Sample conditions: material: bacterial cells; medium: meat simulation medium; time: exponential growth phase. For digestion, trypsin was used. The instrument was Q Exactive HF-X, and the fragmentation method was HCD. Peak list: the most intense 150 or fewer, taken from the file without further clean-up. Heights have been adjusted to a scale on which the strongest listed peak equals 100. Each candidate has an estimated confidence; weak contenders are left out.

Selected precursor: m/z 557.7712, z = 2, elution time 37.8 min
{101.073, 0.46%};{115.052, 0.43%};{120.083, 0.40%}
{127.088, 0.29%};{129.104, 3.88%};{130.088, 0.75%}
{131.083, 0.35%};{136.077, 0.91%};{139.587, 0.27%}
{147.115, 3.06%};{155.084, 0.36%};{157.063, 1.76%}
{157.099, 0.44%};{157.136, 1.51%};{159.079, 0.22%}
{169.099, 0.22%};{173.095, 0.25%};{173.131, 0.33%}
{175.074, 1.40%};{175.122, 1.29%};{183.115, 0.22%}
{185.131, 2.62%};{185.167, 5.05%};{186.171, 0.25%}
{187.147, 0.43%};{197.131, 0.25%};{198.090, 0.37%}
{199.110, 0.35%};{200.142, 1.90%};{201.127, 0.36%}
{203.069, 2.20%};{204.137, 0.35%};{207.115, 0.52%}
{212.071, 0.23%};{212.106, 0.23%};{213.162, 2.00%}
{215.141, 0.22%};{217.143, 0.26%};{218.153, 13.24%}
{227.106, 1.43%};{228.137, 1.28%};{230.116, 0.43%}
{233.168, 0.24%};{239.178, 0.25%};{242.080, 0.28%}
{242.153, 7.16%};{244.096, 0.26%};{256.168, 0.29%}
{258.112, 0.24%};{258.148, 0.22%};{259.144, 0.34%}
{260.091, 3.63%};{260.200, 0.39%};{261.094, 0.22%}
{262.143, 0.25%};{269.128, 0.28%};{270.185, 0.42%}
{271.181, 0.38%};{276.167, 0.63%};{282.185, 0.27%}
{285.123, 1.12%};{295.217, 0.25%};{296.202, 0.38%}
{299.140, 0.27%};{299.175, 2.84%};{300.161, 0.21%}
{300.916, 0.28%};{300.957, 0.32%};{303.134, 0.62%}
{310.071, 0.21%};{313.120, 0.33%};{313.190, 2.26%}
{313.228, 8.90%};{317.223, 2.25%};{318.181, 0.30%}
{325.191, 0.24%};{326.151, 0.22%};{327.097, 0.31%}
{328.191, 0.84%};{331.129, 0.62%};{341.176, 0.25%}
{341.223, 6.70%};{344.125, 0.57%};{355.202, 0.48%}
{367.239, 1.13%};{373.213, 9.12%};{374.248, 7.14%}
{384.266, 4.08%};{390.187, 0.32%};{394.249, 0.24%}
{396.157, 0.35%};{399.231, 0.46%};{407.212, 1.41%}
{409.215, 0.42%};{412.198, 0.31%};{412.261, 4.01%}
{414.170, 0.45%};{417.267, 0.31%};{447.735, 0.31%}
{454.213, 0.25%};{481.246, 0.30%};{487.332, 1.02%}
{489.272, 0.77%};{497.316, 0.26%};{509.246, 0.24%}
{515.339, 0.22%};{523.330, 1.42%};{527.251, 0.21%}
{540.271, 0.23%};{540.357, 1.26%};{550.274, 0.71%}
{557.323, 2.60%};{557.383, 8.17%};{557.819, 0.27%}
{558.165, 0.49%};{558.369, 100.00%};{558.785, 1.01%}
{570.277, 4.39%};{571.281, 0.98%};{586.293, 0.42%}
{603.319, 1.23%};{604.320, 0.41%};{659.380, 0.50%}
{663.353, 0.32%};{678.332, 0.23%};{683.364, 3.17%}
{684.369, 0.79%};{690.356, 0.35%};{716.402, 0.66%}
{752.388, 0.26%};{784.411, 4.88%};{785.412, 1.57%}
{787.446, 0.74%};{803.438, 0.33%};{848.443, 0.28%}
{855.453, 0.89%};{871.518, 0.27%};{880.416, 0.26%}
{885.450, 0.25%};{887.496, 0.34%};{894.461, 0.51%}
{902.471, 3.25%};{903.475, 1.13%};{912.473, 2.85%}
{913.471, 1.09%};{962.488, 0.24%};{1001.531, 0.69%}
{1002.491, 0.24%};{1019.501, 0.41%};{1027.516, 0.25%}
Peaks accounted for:
- y1, 175.122
- y2, 276.167
- y3, 407.212
- y4, 570.277
- y5, 683.364
- y6, 784.411
- y7, 855.453
- y8, 912.473
- b2, 203.069
- b3, 260.091
- b4, 331.129
- y2-NH3, 259.144
- y3-NH3, 390.187
- y8-H2O, 894.461
- y8-H2O++, 447.735
- b3-H2O, 242.080
- b4-H2O, 313.120
- b5-H2O, 414.170
- b6-H2O, 527.251
- a2, 175.074
- a4, 303.134
- imm(Y), 136.077
- b3 isotope, 261.094
- y4 isotope, 571.281
- y5 isotope, 684.369
- y6 isotope, 785.412
- y8 isotope, 913.471
Best candidate: SDGATLYMTR (99%)
Calculated monoisotopic mass: 1113.5125 Da
Explained intensity: 13%
Cleavages seen: 8 of 9
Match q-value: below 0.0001
Precursor neutral mass: 1113.528 Da
Order taken from the database: S1-D2